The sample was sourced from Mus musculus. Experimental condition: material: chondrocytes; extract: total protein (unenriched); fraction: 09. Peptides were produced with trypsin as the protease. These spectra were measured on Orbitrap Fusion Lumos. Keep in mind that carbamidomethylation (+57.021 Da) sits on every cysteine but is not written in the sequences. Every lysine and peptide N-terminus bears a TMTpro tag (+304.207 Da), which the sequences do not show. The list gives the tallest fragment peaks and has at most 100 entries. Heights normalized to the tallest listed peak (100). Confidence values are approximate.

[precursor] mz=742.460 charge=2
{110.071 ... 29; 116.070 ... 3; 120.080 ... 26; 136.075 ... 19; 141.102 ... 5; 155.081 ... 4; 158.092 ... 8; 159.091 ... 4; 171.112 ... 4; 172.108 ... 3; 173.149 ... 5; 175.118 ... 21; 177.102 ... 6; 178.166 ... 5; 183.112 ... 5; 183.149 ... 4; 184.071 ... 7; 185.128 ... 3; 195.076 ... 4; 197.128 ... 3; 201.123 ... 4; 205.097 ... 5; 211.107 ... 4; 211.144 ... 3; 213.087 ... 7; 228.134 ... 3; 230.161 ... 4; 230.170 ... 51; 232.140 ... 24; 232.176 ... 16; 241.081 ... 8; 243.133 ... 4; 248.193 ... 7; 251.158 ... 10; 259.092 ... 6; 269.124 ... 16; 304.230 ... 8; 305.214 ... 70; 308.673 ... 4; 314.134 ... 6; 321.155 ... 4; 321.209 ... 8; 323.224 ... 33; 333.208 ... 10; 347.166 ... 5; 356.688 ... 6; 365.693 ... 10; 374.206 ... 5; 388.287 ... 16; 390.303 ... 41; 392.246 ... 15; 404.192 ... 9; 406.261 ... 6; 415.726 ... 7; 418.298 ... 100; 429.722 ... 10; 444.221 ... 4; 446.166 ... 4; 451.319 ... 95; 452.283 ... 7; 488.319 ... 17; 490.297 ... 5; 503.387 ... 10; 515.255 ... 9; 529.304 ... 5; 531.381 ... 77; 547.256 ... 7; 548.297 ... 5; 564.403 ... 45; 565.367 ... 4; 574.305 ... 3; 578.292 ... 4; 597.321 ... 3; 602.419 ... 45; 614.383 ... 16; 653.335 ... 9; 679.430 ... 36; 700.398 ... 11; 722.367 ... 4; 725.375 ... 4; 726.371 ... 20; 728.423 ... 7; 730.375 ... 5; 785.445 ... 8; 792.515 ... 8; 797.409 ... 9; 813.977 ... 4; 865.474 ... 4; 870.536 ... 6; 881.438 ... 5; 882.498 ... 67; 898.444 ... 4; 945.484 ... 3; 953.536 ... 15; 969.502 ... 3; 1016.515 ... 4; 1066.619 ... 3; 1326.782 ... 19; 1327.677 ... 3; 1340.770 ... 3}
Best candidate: LLAPGNYK
Estimated confidence: 0.99
PTMs: only the fixed ones | Formula: C57[13C]14H116N12[15N]4O17 | Matched intensity: 44% | Cleavages seen: 7 of 7 | Source protein: Carboxypeptidase E (Cpe, Q00493) | Residues: 413-420 | Taxon: Mus musculus | Observed mass: 1482.905 Da | Residues whose order the peaks leave open: none
Peak assignments:
* 136.075 = Y immonium
* 269.124 = internal-PGN
* 305.214 = tag ion
* 390.303 = a1
* 418.298 = b1
* 451.319 = y1
* 503.387 = a2
* 531.381 = b2
* 602.419 = b3
* 614.383 = y2
* 728.423 = y3
* 785.445 = y4
* 865.474 = y5-NH3
* 870.536 = b6
* 882.498 = y5
* 953.536 = y6
* 1066.619 = y7